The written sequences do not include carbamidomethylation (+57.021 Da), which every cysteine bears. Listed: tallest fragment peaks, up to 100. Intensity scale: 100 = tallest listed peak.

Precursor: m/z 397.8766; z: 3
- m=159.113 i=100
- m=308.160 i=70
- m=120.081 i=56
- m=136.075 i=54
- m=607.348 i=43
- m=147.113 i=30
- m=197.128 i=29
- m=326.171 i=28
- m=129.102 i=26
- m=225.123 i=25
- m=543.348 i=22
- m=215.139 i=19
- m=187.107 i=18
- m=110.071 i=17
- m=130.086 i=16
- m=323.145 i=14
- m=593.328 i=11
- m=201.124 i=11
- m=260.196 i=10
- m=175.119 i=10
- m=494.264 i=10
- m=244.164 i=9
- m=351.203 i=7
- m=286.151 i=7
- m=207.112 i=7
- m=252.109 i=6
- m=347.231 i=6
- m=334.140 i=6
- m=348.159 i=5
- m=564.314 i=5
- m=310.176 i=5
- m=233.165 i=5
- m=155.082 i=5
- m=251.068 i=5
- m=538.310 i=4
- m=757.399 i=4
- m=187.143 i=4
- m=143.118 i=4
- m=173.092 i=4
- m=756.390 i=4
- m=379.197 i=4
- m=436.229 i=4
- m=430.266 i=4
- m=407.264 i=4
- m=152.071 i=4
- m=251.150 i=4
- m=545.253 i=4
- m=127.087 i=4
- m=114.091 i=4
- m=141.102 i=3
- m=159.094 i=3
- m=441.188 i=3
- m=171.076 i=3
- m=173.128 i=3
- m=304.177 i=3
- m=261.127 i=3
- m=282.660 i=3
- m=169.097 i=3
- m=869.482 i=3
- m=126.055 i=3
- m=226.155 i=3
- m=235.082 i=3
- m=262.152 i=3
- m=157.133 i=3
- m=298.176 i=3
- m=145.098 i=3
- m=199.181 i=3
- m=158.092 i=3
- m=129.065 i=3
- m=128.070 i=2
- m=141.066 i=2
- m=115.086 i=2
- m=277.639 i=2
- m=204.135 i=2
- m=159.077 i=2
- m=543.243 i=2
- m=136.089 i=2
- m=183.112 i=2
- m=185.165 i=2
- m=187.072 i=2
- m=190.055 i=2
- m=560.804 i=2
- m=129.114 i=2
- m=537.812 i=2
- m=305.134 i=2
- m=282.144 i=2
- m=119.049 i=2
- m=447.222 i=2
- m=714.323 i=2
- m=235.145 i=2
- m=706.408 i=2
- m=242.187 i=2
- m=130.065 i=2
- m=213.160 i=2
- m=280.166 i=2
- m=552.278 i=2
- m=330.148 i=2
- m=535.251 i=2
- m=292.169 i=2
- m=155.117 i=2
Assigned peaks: 147.11 (y1); 260.20 (y2); 407.26 (y3); 204.14 (y3++); 593.33 (y5); 756.39 (y6); 869.48 (y7); 323.15 (b3); 436.23 (b4); 129.10 (y1-H2O); 130.09 (y1-NH3); 242.19 (y2-H2O); 552.28 (y9-NH3++); 305.13 (b3-H2O); 158.09 (a2); 334.14 (internal GEF); 447.22 (internal GEFL); 110.07 (Imm-H); 120.08 (Imm-F); 136.08 (Imm-Y)
Peptide call: ANHIYGEFLK
Probability correct: 0.99
Precursor error: -0.4 ppm
Protein: Membrane-associated phosphatidylinositol transfer protein 3 (Pitpnm3, Q3UHE1)
Protein positions: 240-249
Organism: Mus musculus

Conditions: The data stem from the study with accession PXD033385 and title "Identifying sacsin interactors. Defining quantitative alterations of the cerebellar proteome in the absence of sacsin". Species listed for the study: Homo sapiens and Mus musculus. Sample conditions: strain: C57BL/6; material: cerebellum; genotype: Sacs knockout; extract: whole tissue lysate (8 M urea); method: Orbitrap Exploris 480. Proteins were digested with trypsin. Which fragmentation method? HCD.